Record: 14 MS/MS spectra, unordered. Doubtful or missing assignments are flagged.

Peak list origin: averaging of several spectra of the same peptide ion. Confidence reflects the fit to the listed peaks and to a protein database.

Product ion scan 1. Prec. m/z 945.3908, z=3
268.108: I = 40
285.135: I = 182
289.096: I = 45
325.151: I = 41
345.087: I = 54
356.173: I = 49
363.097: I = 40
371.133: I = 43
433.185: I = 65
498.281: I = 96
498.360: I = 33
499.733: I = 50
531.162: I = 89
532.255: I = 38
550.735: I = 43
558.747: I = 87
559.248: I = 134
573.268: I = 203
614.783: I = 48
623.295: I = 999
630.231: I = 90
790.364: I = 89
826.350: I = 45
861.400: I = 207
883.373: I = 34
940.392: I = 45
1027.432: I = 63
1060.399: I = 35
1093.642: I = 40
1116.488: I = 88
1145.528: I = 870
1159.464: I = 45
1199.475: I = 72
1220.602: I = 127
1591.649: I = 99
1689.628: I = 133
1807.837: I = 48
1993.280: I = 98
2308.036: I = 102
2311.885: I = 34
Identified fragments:
mz,ion
1145.528,y11-H3PO4
1591.649,b16
531.162,b5-NH3
433.185,internal-C(cam)SGK
345.087,b3-H2O
1159.464,b12
363.097,b3
1060.399,b11
Hits:
1. DSC(cam)QGDSGGPVVC(cam)SGKLQGIVS(ph)WGSGC(cam), very low
2. DSC(cam)QGDSGGPVVC(cam)SGKLQGIVSWGS(ph)GC(cam), very low
Localization is not certain.

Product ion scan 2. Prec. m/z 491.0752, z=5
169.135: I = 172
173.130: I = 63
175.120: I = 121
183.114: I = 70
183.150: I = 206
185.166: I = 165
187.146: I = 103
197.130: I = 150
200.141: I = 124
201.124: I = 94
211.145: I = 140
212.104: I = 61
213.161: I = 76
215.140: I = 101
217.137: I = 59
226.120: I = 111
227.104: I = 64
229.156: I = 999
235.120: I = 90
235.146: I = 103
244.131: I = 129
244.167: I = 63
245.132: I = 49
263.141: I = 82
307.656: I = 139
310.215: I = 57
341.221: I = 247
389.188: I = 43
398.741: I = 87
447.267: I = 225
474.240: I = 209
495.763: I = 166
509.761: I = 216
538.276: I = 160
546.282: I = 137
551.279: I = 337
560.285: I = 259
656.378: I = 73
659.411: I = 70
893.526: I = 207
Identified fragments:
mz,ion
551.279,b10-H2O^2+
560.285,b10^2+
341.221,internal-QVI
447.267,y8^2+
509.761,b9^2+
474.240,b8^2+
893.526,y8
307.656,b5^2+
398.741,y7^2+
659.411,y6
310.215,internal-VIP
389.188,b6^2+
Hits:
1. ERRGDYLGATVQVIPHITNAIK, fairly high
Mods: none
Matched intensity: 35%
Cleavages seen: 8 of 21
Protein: CTP synthase (pyrG, P0A7E5)

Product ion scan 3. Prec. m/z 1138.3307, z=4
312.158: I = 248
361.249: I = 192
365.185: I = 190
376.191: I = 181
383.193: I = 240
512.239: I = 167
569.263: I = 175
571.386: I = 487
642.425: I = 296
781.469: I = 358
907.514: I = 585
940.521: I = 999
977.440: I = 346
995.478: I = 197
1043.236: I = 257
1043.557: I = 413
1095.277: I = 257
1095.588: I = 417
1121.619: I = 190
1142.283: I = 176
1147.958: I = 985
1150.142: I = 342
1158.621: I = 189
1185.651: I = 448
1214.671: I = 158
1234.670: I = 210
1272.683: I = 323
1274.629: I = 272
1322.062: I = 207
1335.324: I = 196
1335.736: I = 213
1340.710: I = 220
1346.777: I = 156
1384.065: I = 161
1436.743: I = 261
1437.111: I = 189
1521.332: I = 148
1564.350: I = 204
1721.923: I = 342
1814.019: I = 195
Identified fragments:
mz,ion
1147.958,y35^3+
907.514,y17^2+
571.386,y5
1185.651,y36^3+
1043.557,y31^3+ 13C
1150.142,y22^2+
642.425,y6
1436.743,y43^3+
1095.277,y33^3+
1043.236,y31^3+
312.158,b3-H2O
383.193,b4-H2O
1234.670,y37^3+
1322.062,y39^3+
1564.350,y31^2+
1814.019,y17
361.249,y3
1121.619,y21^2+
376.191,internal-N(deam)FI
569.263,b6-H2O
512.239,b5-H2O
1384.065,y41^3+
1346.777,y12
Hits:
1. ELSAEGFN(deam)FIGTGVSGGEEGALKGPSIMPGGQKEAYELVAPILTK, fairly high
Mods: deamidation on N8
Matched intensity: 58%
Cleavages seen: 15 of 44
Protein: 6-phosphogluconate dehydrogenase, decarboxylating (gnd, P00350)

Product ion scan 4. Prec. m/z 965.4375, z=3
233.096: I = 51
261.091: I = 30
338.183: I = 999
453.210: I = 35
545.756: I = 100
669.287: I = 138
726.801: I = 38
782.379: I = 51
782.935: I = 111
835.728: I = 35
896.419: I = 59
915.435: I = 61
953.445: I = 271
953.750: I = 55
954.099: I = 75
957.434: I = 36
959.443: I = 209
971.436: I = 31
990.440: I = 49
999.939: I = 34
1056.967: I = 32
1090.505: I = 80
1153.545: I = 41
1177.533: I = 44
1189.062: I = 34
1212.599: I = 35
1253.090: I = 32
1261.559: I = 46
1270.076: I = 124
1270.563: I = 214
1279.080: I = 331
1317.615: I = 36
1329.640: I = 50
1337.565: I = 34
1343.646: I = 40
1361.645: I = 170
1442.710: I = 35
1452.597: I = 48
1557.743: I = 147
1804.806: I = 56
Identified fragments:
mz,ion
338.183,y2
953.445,y8
1270.563,b23-NH3^2+
959.443,prec-H2O^3+
1557.743,b14
669.287,y11^2+
545.756,y9^2+
1090.505,y9
915.435,b8
896.419,y7
1804.806,b16
782.379,y6
233.096,a2
990.440,y17^2+
1452.597,y12
1177.533,y10
1153.545,y20^2+
1343.646,b12
726.801,y12^2+
1317.615,y23^2+
835.728,y22^3+
453.210,y3
1212.599,b11
1442.710,b13
1337.565,y11
1189.062,y21^2+
999.939,b18^2+
1253.090,y22^2+
1056.967,b19^2+
971.436,b17^2+
261.091,b2
Hits:
1. EMEQAGLRPSLMVDC(cam)SHGNSNKDYR, high
Mods: carbamidomethylation on C15
Matched intensity: 76%
Cleavages seen: 16 of 24
Protein: Phospho-2-dehydro-3-deoxyheptonate aldolase, Tyr-sensitive (aroF, P00888)

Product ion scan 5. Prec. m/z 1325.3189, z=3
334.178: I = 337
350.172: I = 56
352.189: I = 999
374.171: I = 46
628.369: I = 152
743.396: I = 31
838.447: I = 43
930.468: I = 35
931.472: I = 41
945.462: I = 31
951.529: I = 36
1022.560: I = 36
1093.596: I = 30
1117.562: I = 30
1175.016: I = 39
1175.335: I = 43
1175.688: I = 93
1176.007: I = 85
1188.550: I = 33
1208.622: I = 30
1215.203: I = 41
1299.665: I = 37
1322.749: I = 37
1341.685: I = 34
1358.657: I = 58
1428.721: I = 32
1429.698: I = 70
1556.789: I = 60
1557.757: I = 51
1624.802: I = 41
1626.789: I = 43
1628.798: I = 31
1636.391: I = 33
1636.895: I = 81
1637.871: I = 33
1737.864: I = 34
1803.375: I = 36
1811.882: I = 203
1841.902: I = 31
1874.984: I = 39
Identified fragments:
mz,ion
1358.657,b27-NH3^2+
838.447,b8
1022.560,b10
951.529,b9
Hits:
1. EGRLPDAVIAC(cam)VGGGSNAIGMFADFINETNVGLIGVEPGG, low

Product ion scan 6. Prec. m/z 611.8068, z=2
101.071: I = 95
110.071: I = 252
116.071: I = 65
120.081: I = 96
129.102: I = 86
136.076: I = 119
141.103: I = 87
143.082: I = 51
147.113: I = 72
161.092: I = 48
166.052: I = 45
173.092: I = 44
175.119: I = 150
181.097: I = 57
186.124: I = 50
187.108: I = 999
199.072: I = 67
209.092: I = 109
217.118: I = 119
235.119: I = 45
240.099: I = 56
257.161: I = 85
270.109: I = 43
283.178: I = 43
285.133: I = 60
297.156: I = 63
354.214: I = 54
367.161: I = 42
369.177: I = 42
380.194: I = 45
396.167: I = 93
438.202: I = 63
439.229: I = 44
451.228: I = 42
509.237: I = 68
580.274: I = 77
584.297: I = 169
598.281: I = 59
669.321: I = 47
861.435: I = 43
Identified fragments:
mz,ion
187.108,y2
101.071,imm Q
580.274,b7-H2O
509.237,b6-H2O
199.072,b2-H2O
297.156,y3-H2O
438.202,b5-H2O
598.281,b7
669.321,b8
270.109,b3-H2O
369.177,y4-NH3
367.161,b4-H2O
Hits:
1. ESAPAAAAPAAQPA, low

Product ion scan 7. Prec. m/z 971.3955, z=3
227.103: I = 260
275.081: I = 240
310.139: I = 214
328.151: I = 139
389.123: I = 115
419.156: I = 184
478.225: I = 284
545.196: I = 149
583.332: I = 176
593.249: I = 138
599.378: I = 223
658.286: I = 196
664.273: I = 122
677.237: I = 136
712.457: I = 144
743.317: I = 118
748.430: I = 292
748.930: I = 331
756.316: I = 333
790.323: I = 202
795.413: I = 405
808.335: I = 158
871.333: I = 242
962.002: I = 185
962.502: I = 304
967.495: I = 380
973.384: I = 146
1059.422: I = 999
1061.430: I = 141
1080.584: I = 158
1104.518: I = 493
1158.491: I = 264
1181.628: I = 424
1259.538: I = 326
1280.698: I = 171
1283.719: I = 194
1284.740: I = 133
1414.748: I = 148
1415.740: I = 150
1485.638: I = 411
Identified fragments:
mz,ion
1059.422,y9
1485.638,y13
756.316,y6
1259.538,y11
478.225,y4
1158.491,y10
871.333,y7
310.139,internal-PET-H2O
790.323,b7-H2O
808.335,b7
328.151,internal-PET
593.249,y5
677.237,b6-H2O
743.317,y13^2+
Hits:
1. EDGYETIMVNC(cam)N(deam)PETVSTDYDTSDR, low
2. EDGYETIMVN(deam)C(cam)NPETVSTDYDTSDR, low
Localization is not certain.
Protein: Carbamoyl phosphate synthase large chain (carB, P00968)

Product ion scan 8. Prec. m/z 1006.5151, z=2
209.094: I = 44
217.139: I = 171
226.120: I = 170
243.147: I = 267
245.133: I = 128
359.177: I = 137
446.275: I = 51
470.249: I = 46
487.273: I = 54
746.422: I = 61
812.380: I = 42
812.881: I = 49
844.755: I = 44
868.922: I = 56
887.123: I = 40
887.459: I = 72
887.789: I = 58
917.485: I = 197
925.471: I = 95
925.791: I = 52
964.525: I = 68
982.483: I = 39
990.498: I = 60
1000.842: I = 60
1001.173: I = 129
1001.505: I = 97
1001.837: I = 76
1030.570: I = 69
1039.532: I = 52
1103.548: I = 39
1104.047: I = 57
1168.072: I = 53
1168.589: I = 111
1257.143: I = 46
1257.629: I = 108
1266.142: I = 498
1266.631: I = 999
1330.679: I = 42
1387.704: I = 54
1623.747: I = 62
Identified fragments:
mz,ion
1266.631,b11
917.485,y10
1030.570,y11
746.422,y8
446.275,y4
982.483,b8
Hits:
1. ELN(deam)IITC(cam)HLGNGGSVSAIR, low

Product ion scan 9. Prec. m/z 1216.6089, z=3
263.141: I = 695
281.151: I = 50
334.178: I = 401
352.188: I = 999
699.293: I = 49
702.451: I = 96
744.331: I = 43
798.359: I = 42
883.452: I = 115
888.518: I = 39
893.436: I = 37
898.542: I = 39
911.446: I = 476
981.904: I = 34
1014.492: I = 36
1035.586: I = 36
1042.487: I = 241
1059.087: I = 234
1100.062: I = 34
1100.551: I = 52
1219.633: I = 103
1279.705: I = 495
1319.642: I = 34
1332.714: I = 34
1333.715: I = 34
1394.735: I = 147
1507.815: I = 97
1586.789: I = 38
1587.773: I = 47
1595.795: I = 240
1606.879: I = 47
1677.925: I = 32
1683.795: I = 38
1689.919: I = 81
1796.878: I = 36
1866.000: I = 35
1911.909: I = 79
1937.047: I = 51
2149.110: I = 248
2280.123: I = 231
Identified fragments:
mz,ion
1042.487,y10-H2O
1587.773,y17-NH3 13C
744.331,y7-NH3
1586.789,y17-NH3
1014.492,b20-NH3^2+
1319.642,y13
Hits:
1. EATELFQQAGVLFAPGKAAN(deam)AGGVATSGLEMAQNAAR, low
2. EIKVSVGDKTQTGALIMIFDSADGAADAAPAQAEEK, very low
Another sequence also explains some of the peaks.

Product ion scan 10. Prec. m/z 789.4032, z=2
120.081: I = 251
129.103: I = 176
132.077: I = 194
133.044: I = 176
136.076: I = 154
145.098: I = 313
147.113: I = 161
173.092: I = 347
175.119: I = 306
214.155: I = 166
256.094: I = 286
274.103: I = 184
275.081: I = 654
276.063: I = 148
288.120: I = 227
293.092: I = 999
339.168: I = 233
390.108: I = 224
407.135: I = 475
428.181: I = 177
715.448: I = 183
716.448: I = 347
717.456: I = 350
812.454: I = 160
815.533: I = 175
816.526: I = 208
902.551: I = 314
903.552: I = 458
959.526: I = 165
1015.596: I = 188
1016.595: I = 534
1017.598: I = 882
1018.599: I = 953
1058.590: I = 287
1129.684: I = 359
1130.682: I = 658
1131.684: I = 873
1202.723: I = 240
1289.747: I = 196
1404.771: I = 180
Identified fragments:
mz,ion
293.092,y2
275.081,y2-H2O
407.135,y3
1058.590,b9
120.081,imm F
390.108,y3-NH3
133.044,imm C(cam)
959.526,b8
812.454,b7
276.063,y2-NH3
Hits:
1. EKLDNLVFVINC(cam)N, fairly high
Mods: carbamidomethylation on C12
Matched intensity: 26%
Cleavages seen: 5 of 12
Protein: Pyruvate dehydrogenase E1 component (aceE, P0AFG8)

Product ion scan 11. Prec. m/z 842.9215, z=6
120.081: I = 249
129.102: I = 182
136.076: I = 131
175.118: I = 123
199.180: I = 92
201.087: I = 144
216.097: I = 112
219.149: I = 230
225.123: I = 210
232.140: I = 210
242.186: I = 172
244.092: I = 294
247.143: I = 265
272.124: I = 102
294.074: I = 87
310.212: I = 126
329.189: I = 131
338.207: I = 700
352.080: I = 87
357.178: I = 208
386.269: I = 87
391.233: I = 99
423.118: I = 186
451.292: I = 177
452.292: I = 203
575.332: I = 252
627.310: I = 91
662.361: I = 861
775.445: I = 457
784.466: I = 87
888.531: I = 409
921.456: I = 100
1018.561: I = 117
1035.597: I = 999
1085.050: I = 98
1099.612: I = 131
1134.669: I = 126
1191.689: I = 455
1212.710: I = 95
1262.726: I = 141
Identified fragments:
mz,ion
120.081,imm F
232.140,y2
1099.612,y11
329.189,y3
175.118,y1
784.466,y8
Hits:
1. DVQGALEAMGLNLEELIDEENDPGLGN(deam)GGLGRLAAC(cam)FLDSLATLGLPGR, low
2. DVQGALEAMGLN(deam)LEELIDEENDPGLGNGGLGRLAAC(cam)FLDSLATLGLPGR, very low
3. DVQGALEAMGLNLEELIDEEN(deam)DPGLGNGGLGRLAAC(cam)FLDSLATLGLPGR, very low
Localization is not certain.

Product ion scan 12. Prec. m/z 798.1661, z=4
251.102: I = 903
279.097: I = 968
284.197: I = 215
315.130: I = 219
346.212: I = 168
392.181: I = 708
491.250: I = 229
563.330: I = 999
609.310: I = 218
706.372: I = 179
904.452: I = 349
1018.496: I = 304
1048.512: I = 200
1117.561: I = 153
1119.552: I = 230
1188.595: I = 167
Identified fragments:
mz,ion
563.330,y4
279.097,b2
251.102,a2
392.181,b3
904.452,y7
1018.496,y8
491.250,b4
284.197,internal-LLG
1188.595,y10
1117.561,y9
Hits:
1. DYLVVATTRPETLLGDTGVAVNPEDPRYK, fairly high
Mods: none
Matched intensity: 80%
Cleavages seen: 8 of 28
Protein: Valine--tRNA ligase (valS, P07118)

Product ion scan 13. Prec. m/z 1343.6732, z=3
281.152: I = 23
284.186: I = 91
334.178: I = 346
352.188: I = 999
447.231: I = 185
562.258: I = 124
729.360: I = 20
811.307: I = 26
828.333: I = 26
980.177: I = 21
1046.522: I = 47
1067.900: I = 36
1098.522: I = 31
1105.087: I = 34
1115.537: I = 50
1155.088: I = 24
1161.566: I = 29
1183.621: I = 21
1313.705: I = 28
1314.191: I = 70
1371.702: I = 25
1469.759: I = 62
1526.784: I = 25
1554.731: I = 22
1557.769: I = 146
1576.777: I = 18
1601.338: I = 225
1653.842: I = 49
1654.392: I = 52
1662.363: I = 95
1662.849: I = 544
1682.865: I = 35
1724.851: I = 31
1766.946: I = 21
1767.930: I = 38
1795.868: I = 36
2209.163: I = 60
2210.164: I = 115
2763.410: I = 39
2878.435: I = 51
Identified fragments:
mz,ion
1795.868,y16
1724.851,y15
1554.731,y13
1576.777,y29-H2O^2+
Hits:
1. DM(ox)GILDPTKVTRSALQYAASVAGLMITTEC(cam)M(ox)VTDLPK, very low
2. DM(ox)GILDPTKVTRSALQYAASVAGLM(ox)ITTEC(cam)MVTDLPK, very low
3. MAGAGNYYPPTVLANVTPEMTAFREEMFGPVAAITIAK, very low

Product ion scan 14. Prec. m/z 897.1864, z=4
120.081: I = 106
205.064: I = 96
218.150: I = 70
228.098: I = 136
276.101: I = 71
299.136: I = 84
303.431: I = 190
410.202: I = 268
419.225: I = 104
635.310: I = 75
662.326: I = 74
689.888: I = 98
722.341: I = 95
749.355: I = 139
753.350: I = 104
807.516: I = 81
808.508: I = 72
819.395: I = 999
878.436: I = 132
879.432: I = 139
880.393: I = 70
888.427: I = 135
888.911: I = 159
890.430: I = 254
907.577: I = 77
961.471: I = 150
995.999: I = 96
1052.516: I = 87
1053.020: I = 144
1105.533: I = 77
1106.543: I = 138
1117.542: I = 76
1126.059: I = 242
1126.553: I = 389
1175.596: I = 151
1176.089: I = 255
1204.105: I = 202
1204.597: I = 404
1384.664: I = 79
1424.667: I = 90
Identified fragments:
mz,ion
819.395,y9
1204.597,b23^2+ 13C
1126.553,b21^2+ 13C
410.202,y9^2+
1176.089,b22^2+ 13C
890.430,y10
1126.059,b21^2+
1204.105,b23^2+
1175.596,b22^2+
961.471,y11
1053.020,b20^2+ 13C
120.081,imm F
205.064,internal-GM(ox)
722.341,y8
1052.516,b20^2+
1117.542,b21-NH3^2+
635.310,y7
276.101,internal-GM(ox)A
Hits:
1. EIIDSRGNPTVEAEVHLEGGFVGM(ox)AAAPSGASTGSR, fairly high
Mods: oxidation on M24
Matched intensity: 63%
Cleavages seen: 9 of 35
Protein: Enolase (eno, P0A6P9)

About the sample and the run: Organism: Escherichia coli. Method used for fragmentation: HCD.